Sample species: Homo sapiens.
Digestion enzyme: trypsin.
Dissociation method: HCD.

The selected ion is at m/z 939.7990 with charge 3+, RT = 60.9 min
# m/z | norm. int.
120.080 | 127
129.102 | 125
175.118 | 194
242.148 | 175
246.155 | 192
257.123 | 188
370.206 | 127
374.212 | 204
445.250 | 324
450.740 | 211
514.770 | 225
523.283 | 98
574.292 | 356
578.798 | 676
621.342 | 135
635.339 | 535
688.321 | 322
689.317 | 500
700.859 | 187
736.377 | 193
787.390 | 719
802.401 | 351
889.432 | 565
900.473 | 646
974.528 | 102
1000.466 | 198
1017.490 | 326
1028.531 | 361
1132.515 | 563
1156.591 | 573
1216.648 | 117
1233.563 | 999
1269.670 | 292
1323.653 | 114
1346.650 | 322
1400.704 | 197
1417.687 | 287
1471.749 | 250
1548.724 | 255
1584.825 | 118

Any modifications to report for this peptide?
None.

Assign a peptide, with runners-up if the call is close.
1. RLDTSDVLQQIMAITDQSLDEAQAR - 99%

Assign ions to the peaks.
m/z 175.118: y1
m/z 246.155: y2
m/z 374.212: y3
m/z 445.250: y4
m/z 574.292: y5
m/z 689.317: y6
m/z 802.401: y7
m/z 889.432: y8
m/z 1017.490: y9
m/z 1132.515: y10
m/z 1233.563: y11
m/z 1346.650: y12
m/z 1417.687: y13
m/z 1548.724: y14
m/z 688.321: b6
m/z 787.390: b7
m/z 900.473: b8
m/z 450.740: b8^2
m/z 1028.531: b9
m/z 514.770: b9^2
m/z 1156.591: b10
m/z 578.798: b10^2
m/z 1269.670: b11
m/z 635.339: b11^2
m/z 1400.704: b12
m/z 700.859: b12^2
m/z 1471.749: b13
m/z 736.377: b13^2
m/z 1584.825: b14
m/z 1000.466: y9-NH3
m/z 242.148: int LQ
m/z 257.123: int QQ
m/z 370.206: int LQQ

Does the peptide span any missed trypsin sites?
Missed sites: 1, after R1.

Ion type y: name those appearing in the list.
y1, y2, y3, y4, y5, y6, y7, y8, y9, y10, y11, y12, y13 and y14.

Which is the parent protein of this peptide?
Pre-B-cell leukemia transcription factor 4 (PBX4, Q9BYU1), residues 16 to 40.